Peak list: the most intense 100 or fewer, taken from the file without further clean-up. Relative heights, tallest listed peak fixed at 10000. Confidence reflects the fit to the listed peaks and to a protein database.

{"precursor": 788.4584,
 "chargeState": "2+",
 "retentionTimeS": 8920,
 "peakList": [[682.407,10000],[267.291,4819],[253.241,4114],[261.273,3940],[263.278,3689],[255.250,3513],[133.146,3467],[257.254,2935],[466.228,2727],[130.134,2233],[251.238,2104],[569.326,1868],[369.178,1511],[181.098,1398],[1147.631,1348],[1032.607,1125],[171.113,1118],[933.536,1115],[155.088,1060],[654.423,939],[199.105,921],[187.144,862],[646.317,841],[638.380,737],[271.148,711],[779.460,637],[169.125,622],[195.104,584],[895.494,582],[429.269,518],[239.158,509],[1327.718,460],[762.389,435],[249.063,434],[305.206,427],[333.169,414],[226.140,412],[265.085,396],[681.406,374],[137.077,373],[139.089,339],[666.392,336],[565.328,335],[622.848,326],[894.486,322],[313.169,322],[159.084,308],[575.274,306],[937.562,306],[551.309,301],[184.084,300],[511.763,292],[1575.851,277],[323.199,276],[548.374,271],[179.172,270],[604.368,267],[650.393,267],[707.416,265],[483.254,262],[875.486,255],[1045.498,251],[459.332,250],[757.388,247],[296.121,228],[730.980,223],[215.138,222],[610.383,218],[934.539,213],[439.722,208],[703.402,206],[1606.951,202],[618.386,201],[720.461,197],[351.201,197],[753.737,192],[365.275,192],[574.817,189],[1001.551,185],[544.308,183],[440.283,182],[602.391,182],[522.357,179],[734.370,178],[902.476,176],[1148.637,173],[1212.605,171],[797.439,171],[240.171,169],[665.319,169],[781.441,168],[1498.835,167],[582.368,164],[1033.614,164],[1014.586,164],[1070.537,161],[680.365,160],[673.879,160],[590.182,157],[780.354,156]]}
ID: [+304.2071]-YTLPPGVDPTLV (high)
Modifications: a TMTpro tag on the N-terminus; Formula: C68[13C]7H119N13[15N]2O21; Calculated mass: 1574.8881 Da; Precursor mass error: +9.0 ppm; Share of listed intensity explained: 37%; Cleavages seen: 6 of 11; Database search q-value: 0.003; Observed mass: 1574.902 Da; Order not fixed by the main ion series: Y1-T2, P5-G6, P9-V12
Identified fragments: y4 (429.269), y8 (797.439), y9 (894.486), b2 (569.326), b3 (682.407), b4 (779.460), b6 (933.536), b7 (1032.607), b8 (1147.631), b2-H2O (551.309), b7-H2O (1014.586), b10-H2O (1327.718), a1 (440.283), a3 (654.423), internal PPGV (351.201), internal PGVD (369.178), internal PPGVD (466.228), tag reporter (130.134), tag reporter (133.146), b6 13C (934.539), b7 13C (1033.614), b8 13C (1148.637)

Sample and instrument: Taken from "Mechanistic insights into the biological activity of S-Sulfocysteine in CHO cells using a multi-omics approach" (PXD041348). The sample under study is from Cricetulus griseus. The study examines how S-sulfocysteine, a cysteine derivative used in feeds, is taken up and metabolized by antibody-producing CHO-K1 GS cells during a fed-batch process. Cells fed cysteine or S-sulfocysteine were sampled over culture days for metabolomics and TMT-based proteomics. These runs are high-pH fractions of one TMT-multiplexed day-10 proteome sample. Sample conditions: run type: fraction series; strain: CHO-K1 GS; material: cells; extract: tryptic peptides, high pH reversed-phase fraction; fraction: fraction 2. Digestion was done with trypsin. Analysis was carried out on timsTOF Pro.